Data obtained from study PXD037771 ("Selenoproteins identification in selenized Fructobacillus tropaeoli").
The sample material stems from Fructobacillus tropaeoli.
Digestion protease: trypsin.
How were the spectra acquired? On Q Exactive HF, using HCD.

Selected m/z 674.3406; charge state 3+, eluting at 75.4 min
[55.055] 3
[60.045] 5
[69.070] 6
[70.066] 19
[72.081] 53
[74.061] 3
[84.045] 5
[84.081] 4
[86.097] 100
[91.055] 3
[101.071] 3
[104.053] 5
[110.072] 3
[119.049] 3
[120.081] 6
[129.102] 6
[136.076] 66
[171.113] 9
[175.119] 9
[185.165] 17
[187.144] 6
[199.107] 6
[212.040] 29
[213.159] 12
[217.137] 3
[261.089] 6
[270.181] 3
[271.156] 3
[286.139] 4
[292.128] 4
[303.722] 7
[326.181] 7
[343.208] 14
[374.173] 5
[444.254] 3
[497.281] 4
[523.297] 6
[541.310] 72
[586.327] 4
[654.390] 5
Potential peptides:
1. VIMELMDAVDSYIPTPAR (0.90)
Modifications: none; Monoisotopic mass: 2020.0009 Da; Precursor error: -0.5 ppm; Bonds covered: 7 of 17; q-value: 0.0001; Species: Fructobacillus tropaeoli; Observed mass: 2020.000 Da
Matched peaks: 86.097 (immonium L/I), 541.310 (y5+), 136.076 (immonium Y), 72.081 (immonium V), 70.066 (immonium P), 185.165 (a2+), 343.208 (y3+), 213.159 (b2+), 171.113 (AV internal), 175.119 (y1+), 326.181 (y3-NH3+), 523.297 (y5-H2O+), 261.089 (ME internal), 199.107 (PT internal), 104.053 (immonium M), 374.173 (IME internal), 60.045 (immonium S), 654.390 (y6+), 84.045 (immonium E-H2O), 586.327 (b5+), 286.139 (DAV internal), 271.156 (y5++), 444.254 (y4+), 74.061 (immonium T)